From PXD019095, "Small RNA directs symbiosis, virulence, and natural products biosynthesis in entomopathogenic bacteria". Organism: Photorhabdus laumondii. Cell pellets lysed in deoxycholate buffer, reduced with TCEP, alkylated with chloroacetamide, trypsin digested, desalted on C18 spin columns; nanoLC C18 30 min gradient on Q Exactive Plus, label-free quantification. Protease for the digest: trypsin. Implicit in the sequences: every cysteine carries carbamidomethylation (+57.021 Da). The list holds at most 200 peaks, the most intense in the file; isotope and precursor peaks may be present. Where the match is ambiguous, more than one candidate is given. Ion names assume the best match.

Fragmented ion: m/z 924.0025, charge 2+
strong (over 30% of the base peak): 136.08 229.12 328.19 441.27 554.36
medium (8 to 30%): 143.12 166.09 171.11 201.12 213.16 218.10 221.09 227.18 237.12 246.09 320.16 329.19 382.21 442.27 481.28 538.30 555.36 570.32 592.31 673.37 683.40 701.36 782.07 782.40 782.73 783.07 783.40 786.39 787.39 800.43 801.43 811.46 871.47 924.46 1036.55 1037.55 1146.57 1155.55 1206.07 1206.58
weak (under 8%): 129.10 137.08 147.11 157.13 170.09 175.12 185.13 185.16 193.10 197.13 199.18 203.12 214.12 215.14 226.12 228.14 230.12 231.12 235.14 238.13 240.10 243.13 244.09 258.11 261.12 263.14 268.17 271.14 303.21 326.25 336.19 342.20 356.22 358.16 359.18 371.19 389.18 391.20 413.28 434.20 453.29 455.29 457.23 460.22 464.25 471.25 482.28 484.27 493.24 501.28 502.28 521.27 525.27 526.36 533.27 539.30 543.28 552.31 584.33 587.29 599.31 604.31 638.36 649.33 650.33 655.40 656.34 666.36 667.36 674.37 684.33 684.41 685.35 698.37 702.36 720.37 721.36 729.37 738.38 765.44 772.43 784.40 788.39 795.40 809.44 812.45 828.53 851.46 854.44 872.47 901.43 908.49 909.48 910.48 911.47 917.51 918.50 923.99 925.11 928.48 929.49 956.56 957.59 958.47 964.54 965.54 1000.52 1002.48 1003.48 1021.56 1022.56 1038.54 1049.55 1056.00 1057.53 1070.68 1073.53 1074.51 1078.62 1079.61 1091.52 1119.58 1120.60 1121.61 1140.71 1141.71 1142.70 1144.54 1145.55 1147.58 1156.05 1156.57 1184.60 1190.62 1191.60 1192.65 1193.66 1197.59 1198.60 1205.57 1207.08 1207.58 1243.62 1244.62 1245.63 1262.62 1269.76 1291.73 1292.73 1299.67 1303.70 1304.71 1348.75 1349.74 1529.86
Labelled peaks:
- 166.09: y1 +F
- 237.12: y2 +A
- 336.19: y3 +V
- 1036.55: y10
- 229.12: b2 +DI
- 328.19: b3 +V
- 441.27: b4 +L
- 554.36: b5 +L
- 683.40: b6 +E
- 811.46: b7 +Q
- 1078.62: b10 +PGL
- 1192.65: b11 +N
- 1291.73: b12 +V
- 1348.75: b13 +G
- 201.12: a2
- 413.28: a4
- 526.36: a5
- 655.40: a6
- 143.12: int. GL-28
- 171.11: int. GL
- 185.16: int. IV-28
- 193.10: int. GY-28
- 199.18: int. LL-28
- 213.16: int. IV
- 214.12: int. NV
- 215.14: int. LE-28
- 221.09: int. GY
- 226.12: int. QP
- 227.18: int. LL
- 228.14: int. LN
- 235.14: int. YV-28
- 240.10: int. EQ-18
- 243.13: int. LE
- 258.11: int. EQ
- 263.14: int. YV
- 268.17: int. PGL
- 271.14: int. NVG
- 320.16: int. VGY
- 326.25: int. IVL
- 356.22: int. LLE
- 371.19: int. LEQ
- 382.21: int. PGLN
- 391.20: int. GYVA
- 434.20: int. NVGY
- 455.29: int. VLLE
- 481.28: int. PGLNV
- 484.27: int. LLEQ
- 538.30: int. PGLNVG
- 136.08: imm(Y)
- 137.08: imm(Y) isotope
- 230.12: b2 isotope
- 238.13: y2 isotope
- 329.19: b3 isotope
- 442.27: b4 isotope
- 482.28: int. PGLNV isotope
- 539.30: int. PGLNVG isotope
- 555.36: b5 isotope
- 684.41: b6 isotope
- 812.45: b7 isotope
- 1037.55: y10 isotope
- 1038.54: y10 2nd isotope
- 1079.61: b10 isotope
- 1193.66: b11 isotope
- 1292.73: b12 isotope
- 1349.74: b13 isotope
Matches:
1) DIVLLEQPGLNVGYVAF | 0.99
Mods: none
Calculated monoisotopic mass: 1845.9877 Da
Share of listed intensity explained: 51%
Cleavages seen: 13 of 16
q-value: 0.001
Protein: ABC transporter substrate-binding protein (GPY51_08030, A0A6L9JHH2)
Neutral mass: 1845.990 Da
Cleavage: one end was not made by the enzyme
Residues whose order the peaks leave open: D1-I2, P8-L10